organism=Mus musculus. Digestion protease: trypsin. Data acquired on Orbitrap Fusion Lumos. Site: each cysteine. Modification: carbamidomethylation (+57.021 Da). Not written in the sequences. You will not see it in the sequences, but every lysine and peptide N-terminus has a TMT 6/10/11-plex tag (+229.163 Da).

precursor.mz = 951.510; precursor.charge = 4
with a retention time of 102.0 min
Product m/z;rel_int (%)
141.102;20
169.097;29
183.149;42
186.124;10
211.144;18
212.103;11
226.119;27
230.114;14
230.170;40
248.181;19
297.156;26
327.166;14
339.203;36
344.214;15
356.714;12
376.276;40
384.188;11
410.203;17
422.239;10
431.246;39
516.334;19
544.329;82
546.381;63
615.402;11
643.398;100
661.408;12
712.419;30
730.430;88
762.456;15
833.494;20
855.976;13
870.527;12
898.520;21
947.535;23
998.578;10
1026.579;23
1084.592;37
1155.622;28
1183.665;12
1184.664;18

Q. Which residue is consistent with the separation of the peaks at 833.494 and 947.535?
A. Observed 114.041, residue mass 114.043, matched to asparagine (N).

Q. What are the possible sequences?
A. NSLVSPAQEPAPLQTAMEPQTTVVHNATDGIK
Probability: 99%

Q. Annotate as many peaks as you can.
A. 141.10 = internal PA-CO, 169.10 = internal PA, 183.15 = internal PL-CO, 211.14 = internal PL, 212.10 = internal QT-H2O, 226.12 = internal PQ, 230.11 = internal QT, 230.17 = whole tag, 297.16 = internal PAQ, 327.17 = internal PQT, 339.20 = internal PLQ, 344.21 = b(1), 376.28 = y(1), 384.19 = internal SPAQ, 431.25 = b(2), 516.33 = a(3), 544.33 = b(3), 546.38 = y(3), 615.40 = a(4), 643.40 = b(4), 661.41 = y(4), 712.42 = b(5)-H2O, 730.43 = b(5), 762.46 = y(5), 833.49 = y(6), 870.53 = a(7), 898.52 = b(7), 947.54 = y(7), 998.58 = a(8), 1026.58 = b(8), 1084.59 = y(8), 1155.62 = b(9), 1183.67 = y(9)

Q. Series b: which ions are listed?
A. b1, b2, b3, b4, b5, b7, b8 and b9.

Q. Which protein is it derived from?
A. Calcium/calmodulin-dependent protein kinase type II subunit gamma (Camk2g, Q923T9), residues 348 to 379.

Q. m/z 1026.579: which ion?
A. The signal at m/z 1026.579 is annotated b(8): the first 8 residues (NSLVSPAQ), charge 1+.

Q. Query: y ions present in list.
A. y1, y3, y4, y5, y6, y7, y8 and y9.